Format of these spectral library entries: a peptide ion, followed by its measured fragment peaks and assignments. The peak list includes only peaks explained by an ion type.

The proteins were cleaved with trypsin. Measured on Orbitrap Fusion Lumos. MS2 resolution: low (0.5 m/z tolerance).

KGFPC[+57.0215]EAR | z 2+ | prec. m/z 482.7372
169.04:206 b2-NH3
175.14:68 y1
186.12:79 b2
246.23:178 y2
316.54:325 y5++
333.22:172 b3
360.17:195 b6++
572.28:130 b5-H2O
615.19:70 y5-NH3
632.33:828 y5
719.36:131 b6
779.24:183 y6
836.28:1000 y7
P(correct): 0.99

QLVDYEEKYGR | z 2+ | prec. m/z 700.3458
100.96:56 a1
136.10:182 imm Y
214.16:1000 a2
224.15:519 b2-H2O
232.20:202 y2
242.12:247 b2
323.09:251 b3-H2O
324.13:287 b3-NH3
341.14:85 b3
395.16:221 y3
438.14:150 b4-H2O
439.06:167 b4-NH3
472.68:262 y7++
523.29:622 y4
530.29:258 y8++
579.70:151 y9++
636.32:167 y10++
652.47:334 y5
691.45:935 precursor-H2O++
764.36:45 y6-NH3
781.36:717 y6
944.34:446 y7
1059.35:129 y8
1158.60:106 y9
P(correct): 0.99